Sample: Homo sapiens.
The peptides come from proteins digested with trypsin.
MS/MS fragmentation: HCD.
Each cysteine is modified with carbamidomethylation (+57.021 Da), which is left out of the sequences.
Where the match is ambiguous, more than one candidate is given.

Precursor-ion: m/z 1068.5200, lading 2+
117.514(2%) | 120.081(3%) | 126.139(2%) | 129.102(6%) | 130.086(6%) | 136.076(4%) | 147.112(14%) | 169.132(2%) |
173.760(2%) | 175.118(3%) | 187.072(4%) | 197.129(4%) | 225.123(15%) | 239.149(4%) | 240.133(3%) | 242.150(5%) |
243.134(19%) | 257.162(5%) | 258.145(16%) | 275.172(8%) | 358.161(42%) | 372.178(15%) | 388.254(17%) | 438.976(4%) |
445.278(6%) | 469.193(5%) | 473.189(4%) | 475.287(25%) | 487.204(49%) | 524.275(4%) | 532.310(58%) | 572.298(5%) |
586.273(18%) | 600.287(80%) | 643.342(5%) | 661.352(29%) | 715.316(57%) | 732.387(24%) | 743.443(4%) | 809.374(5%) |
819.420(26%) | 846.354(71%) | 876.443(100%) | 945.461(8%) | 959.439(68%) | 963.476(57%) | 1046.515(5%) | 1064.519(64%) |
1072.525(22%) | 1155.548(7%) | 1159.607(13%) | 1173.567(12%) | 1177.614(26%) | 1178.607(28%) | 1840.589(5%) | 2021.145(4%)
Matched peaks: 147.11 (y1), 275.17 (y2), 388.25 (y3), 475.29 (y4), 532.31 (y5), 661.35 (y6), 732.39 (y7), 819.42 (y8), 876.44 (y9), 963.48 (y10), 1064.52 (y11), 1177.61 (y12), 243.13 (b2), 372.18 (b3), 487.20 (b4), 600.29 (b5), 715.32 (b6), 846.35 (b7), 959.44 (b8), 1072.53 (b9), 1173.57 (b10), 129.10 (y1-H2O), 130.09 (y1-NH3), 257.16 (y2-H2O), 258.15 (y2-NH3), 643.34 (y6-H2O), 945.46 (y10-H2O), 1046.52 (y11-H2O), 1159.61 (y12-H2O), 225.12 (b2-H2O), 469.19 (b4-H2O), 1155.55 (b10-H2O), 187.07 (int. EG), 242.15 (int. LQ), 358.16 (int. LED), 473.19 (int. EDID), 1178.61 (y12 isotope)
Peptide: [+42.0106]-SLEDIDMLLTSGSAEGSLQK [firm, 99%]
PTMs: acetylation on the N-terminus
Molecular formula: C89H150N22O36S
Theoretical neutral mass: 2135.0304 Da
Error: -2.3 ppm
Explained intensity: 92%
Source protein: Outer dynein arm-docking complex subunit 4 (ODAD4, Q96NG3)
Position in protein: 277-296
Neutral mass: 2135.025 Da
Stretches of unproven order: S1-L2